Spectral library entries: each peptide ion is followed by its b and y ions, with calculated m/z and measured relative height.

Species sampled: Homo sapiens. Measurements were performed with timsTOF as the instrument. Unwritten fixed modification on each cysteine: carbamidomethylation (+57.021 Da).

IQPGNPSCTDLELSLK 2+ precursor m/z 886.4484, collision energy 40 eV
460.313 (53%) y4
510.267 (17%) b5
589.356 (67%) y5
607.320 (29%) b6
702.440 (48%) y6
817.467 (49%) y7
854.383 (33%) b8
918.514 (34%) y8
1070.457 (17%) b10
1078.545 (36%) y9
1165.577 (24%) y10
1183.541 (16%) b11
1262.630 (100%) y11
1433.694 (24%) y13
1530.747 (38%) y14
1625.784 (22%) b15

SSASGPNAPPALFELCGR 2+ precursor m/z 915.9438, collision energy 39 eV
390.162 (30%) b5
601.258 (48%) b7
672.295 (35%) b8
769.348 (49%) b9
965.487 (53%) y8
1062.540 (100%) y9
1159.593 (26%) y10
1230.630 (25%) y11
1344.673 (32%) y12
1498.747 (51%) y14

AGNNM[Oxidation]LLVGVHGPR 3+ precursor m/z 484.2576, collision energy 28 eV
329.193 (52%) y3
361.209 (87%) y7^2
417.751 (46%) y8^2
466.252 (100%) y4
547.811 (69%) y10^2
604.832 (56%) y11^2
622.342 (44%) y6
690.364 (45%) y13^2
721.410 (62%) y7
834.494 (29%) y8
947.578 (49%) y9
985.514 (26%) b10

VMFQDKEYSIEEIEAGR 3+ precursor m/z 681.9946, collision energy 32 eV
231.116 (96%) b2
232.140 (42%) y2
303.178 (22%) y3
378.185 (26%) b3
402.198 (49%) y7^2
432.220 (100%) y4
439.707 (79%) b7^2
458.740 (51%) y8^2
545.304 (44%) y5
564.755 (48%) b9^2
621.270 (48%) b5
621.297 (53%) b10^2
648.309 (28%) y11^2
674.347 (79%) y6
685.818 (50%) b11^2
750.340 (38%) b12^2
769.870 (57%) y13^2
803.389 (52%) y7
833.900 (28%) y14^2
878.408 (40%) b7
907.434 (69%) y15^2
916.473 (29%) y8
972.954 (44%) y16^2
1003.505 (31%) y9
1041.471 (27%) b8
1128.503 (22%) b9
1166.569 (21%) y10
1241.587 (16%) b10
1295.611 (47%) y11
1423.706 (66%) y12
1538.733 (30%) y13

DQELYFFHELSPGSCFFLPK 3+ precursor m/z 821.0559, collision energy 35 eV
244.093 (27%) b2
244.166 (11%) y2
357.250 (5%) y3
373.135 (59%) b3
486.219 (30%) b4
504.318 (7%) y4
526.765 (100%) y9^2
540.743 (14%) b8^2
570.281 (37%) y10^2
605.264 (28%) b9^2
649.283 (22%) b5
651.386 (11%) y5
661.806 (15%) b10^2
691.345 (12%) y12^2
705.322 (10%) b11^2
759.874 (10%) y13^2
796.351 (18%) b6
811.417 (12%) y6
825.875 (12%) b14^2
833.408 (20%) y14^2
898.449 (7%) y7
906.943 (32%) y15^2
943.420 (5%) b7
955.471 (6%) y8
988.474 (64%) y16^2
1045.016 (49%) y17^2
1052.523 (38%) y9
1052.959 (10%) b17^2
1080.479 (4%) b8
1109.501 (5%) b18^2
1109.537 (34%) y18^2
1139.555 (15%) y10
1209.521 (19%) b9
1252.639 (6%) y11
1322.605 (5%) b10
1381.682 (19%) y12
1409.637 (13%) b11
1518.741 (8%) y13
1650.743 (4%) b14

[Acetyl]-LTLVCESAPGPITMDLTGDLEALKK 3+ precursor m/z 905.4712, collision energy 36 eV
257.150 (40%) b2
370.234 (17%) b3
459.329 (20%) y4
469.302 (86%) b4
588.372 (49%) y5
629.333 (67%) b5
667.355 (31%) y12^2
701.456 (33%) y6
758.375 (53%) b6
845.407 (19%) b7
873.504 (15%) y8
899.985 (56%) y17^2
916.444 (29%) b8
935.503 (56%) y18^2
979.019 (43%) y19^2
1013.497 (40%) b9
1043.540 (29%) y20^2
1123.556 (100%) y21^2
1173.090 (66%) y22^2
1202.663 (17%) y11
1229.632 (43%) y23^2
1280.656 (39%) b12

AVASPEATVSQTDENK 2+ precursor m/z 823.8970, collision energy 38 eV
242.150 (73%) b3
329.182 (23%) b4
390.198 (83%) y3
505.225 (68%) y4
555.277 (61%) b6
606.273 (50%) y5
626.314 (28%) b7
727.362 (43%) b8
734.332 (54%) y6
821.364 (19%) y7
826.430 (23%) b9
920.432 (62%) y8
1021.480 (100%) y9
1092.517 (19%) y10
1221.559 (19%) y11
1318.612 (19%) y12
1405.644 (57%) y13
1476.681 (40%) y14

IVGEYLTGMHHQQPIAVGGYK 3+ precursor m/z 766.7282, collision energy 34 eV
213.160 (29%) b2
270.181 (52%) b3
367.198 (25%) y3
399.224 (64%) b4
424.219 (31%) y4
523.287 (22%) y5
530.793 (60%) y10^2
562.287 (24%) b5
594.325 (11%) y6
599.322 (30%) y11^2
619.803 (30%) b11^2
675.371 (21%) b6
683.832 (42%) b12^2
733.372 (42%) y13^2
747.862 (52%) b13^2
761.883 (76%) y14^2
776.419 (28%) b7
804.461 (31%) y8
812.407 (35%) y15^2
833.440 (23%) b8
868.949 (33%) y16^2
932.520 (21%) y9
950.480 (100%) y17^2
1015.002 (38%) y18^2
1043.512 (95%) y19^2
1060.579 (17%) y10
1093.047 (24%) y20^2
1101.540 (30%) b10
1238.599 (38%) b11
1334.696 (20%) y12

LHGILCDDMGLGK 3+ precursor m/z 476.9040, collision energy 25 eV
251.150 (48%) b2
267.674 (82%) b5^2
308.172 (38%) b3
317.218 (100%) y3
347.689 (82%) b6^2
374.240 (34%) y4
405.202 (54%) b7^2
421.256 (52%) b4
505.280 (26%) y5
528.236 (39%) b9^2
534.340 (78%) b5
620.307 (45%) y6
735.334 (41%) y7
809.397 (21%) b7
895.365 (21%) y8
924.424 (36%) b8
1112.486 (26%) b10

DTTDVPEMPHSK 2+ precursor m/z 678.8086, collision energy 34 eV
318.130 (94%) b3
433.157 (100%) b4
468.257 (58%) y4
532.225 (75%) b5
599.297 (51%) y5
825.392 (46%) y7

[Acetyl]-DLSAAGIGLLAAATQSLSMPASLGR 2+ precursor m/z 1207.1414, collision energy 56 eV
345.224 (66%) y3
429.198 (63%) b4
432.257 (64%) y4
500.235 (100%) b5
503.294 (75%) y5
557.257 (83%) b6
600.346 (86%) y6
670.341 (57%) b7
727.362 (59%) b8
731.387 (52%) y7
818.419 (33%) y8
840.446 (84%) b9
931.503 (43%) y9
953.530 (58%) b10
1018.535 (66%) y10
1024.567 (35%) b11
1095.604 (41%) b12
1146.594 (59%) y11
1166.642 (23%) b13
1247.641 (49%) y12
1267.689 (52%) b14
1318.678 (59%) y13
1389.715 (23%) y14
1460.753 (50%) y15